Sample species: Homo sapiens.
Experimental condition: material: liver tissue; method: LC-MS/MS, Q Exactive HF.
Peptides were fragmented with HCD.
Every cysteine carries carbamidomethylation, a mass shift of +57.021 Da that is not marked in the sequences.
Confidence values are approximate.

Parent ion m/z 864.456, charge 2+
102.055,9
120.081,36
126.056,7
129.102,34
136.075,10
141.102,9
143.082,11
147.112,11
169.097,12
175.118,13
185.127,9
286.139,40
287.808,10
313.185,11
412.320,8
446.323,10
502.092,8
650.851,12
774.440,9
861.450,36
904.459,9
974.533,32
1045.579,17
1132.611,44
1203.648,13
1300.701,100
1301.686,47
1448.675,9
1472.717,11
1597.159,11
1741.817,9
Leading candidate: AALGDPASALSNMVAALR
Certainty: 99%
PTMs: none
Molecular formula: C73H126N22O24S
Matched intensity: 59%
From protein: Fatty acid synthase (FASN, P49327)
Protein positions: 1320-1337
Species: Homo sapiens
Precursor neutral mass: 1726.897 Da
Residues the ladder does not order: L3-G4, S11-L17
Matched peaks:
m/z 1300.701: y13
m/z 1132.611: y11
m/z 286.139: LGD internal
m/z 861.450: y8
m/z 974.533: y9
m/z 1045.579: y10
m/z 175.118: y1
m/z 1203.648: y12
m/z 650.851: y13++
m/z 169.097: PA internal
m/z 143.082: b2
m/z 313.185: b4
m/z 185.127: AL internal
m/z 141.102: PA-CO internal